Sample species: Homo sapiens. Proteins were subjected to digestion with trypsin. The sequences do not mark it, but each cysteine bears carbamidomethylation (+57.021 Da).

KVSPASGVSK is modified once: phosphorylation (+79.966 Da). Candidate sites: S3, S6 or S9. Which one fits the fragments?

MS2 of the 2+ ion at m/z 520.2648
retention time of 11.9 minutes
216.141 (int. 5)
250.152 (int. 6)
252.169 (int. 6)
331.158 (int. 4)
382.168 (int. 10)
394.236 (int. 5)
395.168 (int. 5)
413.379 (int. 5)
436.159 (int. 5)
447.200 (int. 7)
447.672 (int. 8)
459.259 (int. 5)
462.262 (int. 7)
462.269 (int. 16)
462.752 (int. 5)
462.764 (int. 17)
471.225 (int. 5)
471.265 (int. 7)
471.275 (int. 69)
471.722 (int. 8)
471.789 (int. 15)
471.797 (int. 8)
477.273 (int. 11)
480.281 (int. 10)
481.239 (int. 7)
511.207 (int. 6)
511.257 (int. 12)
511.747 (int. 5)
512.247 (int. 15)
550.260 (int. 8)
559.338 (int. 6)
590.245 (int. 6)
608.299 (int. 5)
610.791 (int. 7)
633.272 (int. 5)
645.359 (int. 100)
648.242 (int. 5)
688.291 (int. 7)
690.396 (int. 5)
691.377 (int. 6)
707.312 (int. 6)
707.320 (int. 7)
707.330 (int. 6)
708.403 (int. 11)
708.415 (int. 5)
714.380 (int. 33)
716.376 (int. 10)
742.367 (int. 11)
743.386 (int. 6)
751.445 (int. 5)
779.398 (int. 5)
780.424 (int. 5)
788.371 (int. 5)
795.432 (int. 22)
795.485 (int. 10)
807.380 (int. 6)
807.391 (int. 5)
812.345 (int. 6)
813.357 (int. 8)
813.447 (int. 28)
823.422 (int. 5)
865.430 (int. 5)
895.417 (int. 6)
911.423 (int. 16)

Compatible with b3 at 395.168, y5 at 477.273 and y7 at 645.359: S3. Not compatible: S6. The assignment to S3 agrees with y5 at 477.273 and y7 at 645.359, while the assignment to S9 does not. site: S3 | peptide: KVS[Phospho]PASGVSK.

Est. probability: 0.99
Peak labels: 395.168: b3; 459.259: y5-H2O; 471.275: precursor-H3PO4++; 477.273: y5; 511.257: precursor-H2O++; 511.747: precursor-NH3++; 633.272: b6-NH3; 645.359: y7; 707.312: b7; 708.403: b8-H3PO4; 714.380: y8-H3PO4; 788.371: b8-H2O; 795.432: b9-H3PO4; 812.345: y8; 813.447: y9-H3PO4; 911.423: y9